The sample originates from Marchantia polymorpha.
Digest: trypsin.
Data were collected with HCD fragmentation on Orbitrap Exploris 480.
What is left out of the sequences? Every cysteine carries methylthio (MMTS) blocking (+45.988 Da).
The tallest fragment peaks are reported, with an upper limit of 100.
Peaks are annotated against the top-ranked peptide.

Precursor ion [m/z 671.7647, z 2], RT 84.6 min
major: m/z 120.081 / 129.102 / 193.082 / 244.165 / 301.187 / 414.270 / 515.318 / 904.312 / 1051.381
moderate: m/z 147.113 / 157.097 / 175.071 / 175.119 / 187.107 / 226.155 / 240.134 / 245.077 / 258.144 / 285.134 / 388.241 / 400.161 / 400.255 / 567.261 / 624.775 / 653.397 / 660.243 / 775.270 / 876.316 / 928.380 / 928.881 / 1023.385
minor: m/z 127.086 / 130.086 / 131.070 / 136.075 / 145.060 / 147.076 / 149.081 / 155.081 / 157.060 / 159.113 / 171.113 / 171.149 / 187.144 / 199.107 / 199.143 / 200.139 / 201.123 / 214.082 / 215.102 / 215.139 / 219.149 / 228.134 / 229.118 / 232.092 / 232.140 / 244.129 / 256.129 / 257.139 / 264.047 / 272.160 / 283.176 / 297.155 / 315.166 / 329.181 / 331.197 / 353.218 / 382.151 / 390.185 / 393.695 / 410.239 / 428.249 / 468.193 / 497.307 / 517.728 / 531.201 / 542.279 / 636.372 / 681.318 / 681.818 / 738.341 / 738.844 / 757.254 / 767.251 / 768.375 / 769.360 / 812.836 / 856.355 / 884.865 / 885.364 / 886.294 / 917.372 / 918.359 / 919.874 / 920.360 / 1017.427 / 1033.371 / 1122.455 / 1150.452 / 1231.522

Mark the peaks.
120.081 -> immonium F, 175.071 -> y2-H2O, 193.082 -> y2, 257.139 -> a2, 285.134 -> b2, 382.151 -> b3-H2O, 400.161 -> b3, 531.201 -> b4, 660.243 -> b5, 757.254 -> b6-H2O, 775.270 -> b6, 876.316 -> a7, 886.294 -> b7-H2O, 904.312 -> b7, 1023.385 -> a8, 1033.371 -> b8-H2O, 1051.381 -> b8, 1122.455 -> a9, 1150.452 -> b9

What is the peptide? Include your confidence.
1. HFDMEDEFVSS (secure)

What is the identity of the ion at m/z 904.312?
The identity of the m/z 904.312 peak is b7: the first 7 residues (HFDMEDE), charge 1+.

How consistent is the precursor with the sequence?
Error in ppm: -2.6 (calculated m/z 671.7664).

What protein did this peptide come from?
Eukaryotic translation initiation factor 5B (AXG93_4242s1090, A0A176VVP8), residues 1491 to 1501 (not unique: other genes encoding it, 1).